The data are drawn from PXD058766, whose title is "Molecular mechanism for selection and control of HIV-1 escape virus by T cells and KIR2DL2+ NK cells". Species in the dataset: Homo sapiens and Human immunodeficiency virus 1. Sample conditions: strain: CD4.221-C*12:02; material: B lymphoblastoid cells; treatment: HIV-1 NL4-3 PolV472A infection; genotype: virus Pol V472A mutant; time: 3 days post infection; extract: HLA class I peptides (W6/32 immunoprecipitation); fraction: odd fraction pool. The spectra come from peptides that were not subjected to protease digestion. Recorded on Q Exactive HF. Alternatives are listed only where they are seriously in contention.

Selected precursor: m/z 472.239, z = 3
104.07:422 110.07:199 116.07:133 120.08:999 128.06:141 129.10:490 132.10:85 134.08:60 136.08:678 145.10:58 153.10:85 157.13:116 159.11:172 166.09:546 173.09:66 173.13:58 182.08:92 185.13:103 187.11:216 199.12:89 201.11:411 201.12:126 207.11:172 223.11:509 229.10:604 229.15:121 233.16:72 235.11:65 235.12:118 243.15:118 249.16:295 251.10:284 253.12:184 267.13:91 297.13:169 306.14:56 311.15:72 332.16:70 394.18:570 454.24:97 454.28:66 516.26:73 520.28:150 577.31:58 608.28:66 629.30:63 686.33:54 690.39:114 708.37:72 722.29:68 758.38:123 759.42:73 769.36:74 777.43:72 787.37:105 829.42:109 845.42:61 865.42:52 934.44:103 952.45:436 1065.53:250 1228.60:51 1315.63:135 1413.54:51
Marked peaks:
166.09	y1
267.13	y2
608.28	y5
865.42	y7
952.45	y8
1065.53	y9
1228.60	y10
1315.63	y11
187.11	b2
306.14	y3-H2O
934.44	y8-H2O
332.16	b3-H2O
159.11	a2
110.07	imm. H
120.08	imm. F
136.08	imm. Y
Leading candidate: VSYISKEHFGTF - high
Modifications: none | Cleavages seen: 8 of 11 | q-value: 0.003 | Protein match: Small subunit processome component 20 homolog (UTP20, O75691) | Species: Homo sapiens | Neutral mass: 1413.695 Da
Further peaks fit a co-eluting peptide: LATHPGISF [z=2] - b2 185.13, y2 253.12, y5 520.28, b6 577.31, b7 690.39, y7 758.38, b8 777.43, y8 829.42